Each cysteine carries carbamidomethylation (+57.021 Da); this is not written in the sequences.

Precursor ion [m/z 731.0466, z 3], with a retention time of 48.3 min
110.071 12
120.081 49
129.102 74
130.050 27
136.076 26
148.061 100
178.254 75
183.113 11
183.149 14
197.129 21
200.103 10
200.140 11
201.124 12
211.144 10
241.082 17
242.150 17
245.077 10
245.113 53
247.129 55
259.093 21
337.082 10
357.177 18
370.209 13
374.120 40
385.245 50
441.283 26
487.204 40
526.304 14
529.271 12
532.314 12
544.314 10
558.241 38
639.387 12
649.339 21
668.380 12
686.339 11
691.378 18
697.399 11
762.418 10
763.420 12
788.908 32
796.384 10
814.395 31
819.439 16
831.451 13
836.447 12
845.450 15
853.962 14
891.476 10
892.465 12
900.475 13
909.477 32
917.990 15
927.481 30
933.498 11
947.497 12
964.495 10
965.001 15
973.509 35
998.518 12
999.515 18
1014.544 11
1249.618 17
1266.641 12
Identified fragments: 148.061 y1+, 247.129 y2+, 130.050 b1+, 259.093 b2+, 374.120 b3+, 487.204 b4+, 558.241 b5+, 686.339 b6+, 814.395 b7+, 927.481 b8+, 998.518 b9+, 357.177 y3-H2O+, 241.082 b2-H2O+, 796.384 b7-H2O+, 909.477 b8-H2O+, 964.495 b17-NH3++, 370.209 internal QLQ, 441.283 internal LAKQ, 136.076 immonium Y, 965.001 b17-NH3++ 13C
Hits:
1. (ac)-SEDLAKQLASYKAQLQQVE - 99%
Formula: C95H155N25O34
Bonds covered: 11 of 18
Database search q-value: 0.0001
Protein match: Survival of motor neuron-related-splicing factor 30 (SMNDC1, O75940)
Organism: Homo sapiens

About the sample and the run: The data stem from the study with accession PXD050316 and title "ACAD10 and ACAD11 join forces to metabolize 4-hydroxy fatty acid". The origin of the sample is Homo sapiens. Sample conditions: material: cell lysate affinity pull-down; extract: anti-HA pull-down. Cleaved with Glu-C. The spectra come from Orbitrap Fusion Lumos, and fragmentation was by HCD.